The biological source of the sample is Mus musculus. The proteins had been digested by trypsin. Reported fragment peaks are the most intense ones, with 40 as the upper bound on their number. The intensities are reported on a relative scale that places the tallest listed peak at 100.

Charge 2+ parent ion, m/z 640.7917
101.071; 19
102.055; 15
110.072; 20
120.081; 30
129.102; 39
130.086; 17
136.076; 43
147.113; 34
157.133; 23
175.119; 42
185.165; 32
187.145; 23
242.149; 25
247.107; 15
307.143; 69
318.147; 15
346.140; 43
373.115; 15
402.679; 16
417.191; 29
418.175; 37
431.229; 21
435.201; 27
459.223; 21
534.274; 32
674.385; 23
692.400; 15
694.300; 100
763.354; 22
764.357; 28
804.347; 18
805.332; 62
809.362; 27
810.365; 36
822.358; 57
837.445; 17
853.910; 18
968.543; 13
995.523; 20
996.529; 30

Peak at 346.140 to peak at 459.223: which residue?
Delta = 113.083; match: leucine or isoleucine (L/I) (residue mass 113.084).

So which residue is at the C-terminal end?
Lysine, symbol K.

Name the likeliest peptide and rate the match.
(pyro)-QYALQC(cam)VQC(cam)K 99%

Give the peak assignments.
694.300 (y5+); 307.143 (y2+); 805.332 (y6-NH3+); 822.358 (y6+); 136.076 (imm. Y); 346.140 (b3+); 129.102 (y1-H2O+); 418.175 (y3-NH3+); 147.113 (y1+); 534.274 (y4+); 417.191 (y3-H2O+); 435.201 (y3+); 242.149 (internal LQ); 431.229 (a4+); 459.223 (b4+); 101.071 (imm. Q); 130.086 (y1-NH3+); 247.107 (a2+); 318.147 (a3+)

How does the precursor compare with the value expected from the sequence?
Theoretical m/z = 640.7917, thus error = -0.1 ppm.

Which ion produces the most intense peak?
The ion y5+ accounts for m/z 694.300: the last 5 residues (CVQCK), charge 1+.

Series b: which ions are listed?
b3 and b4.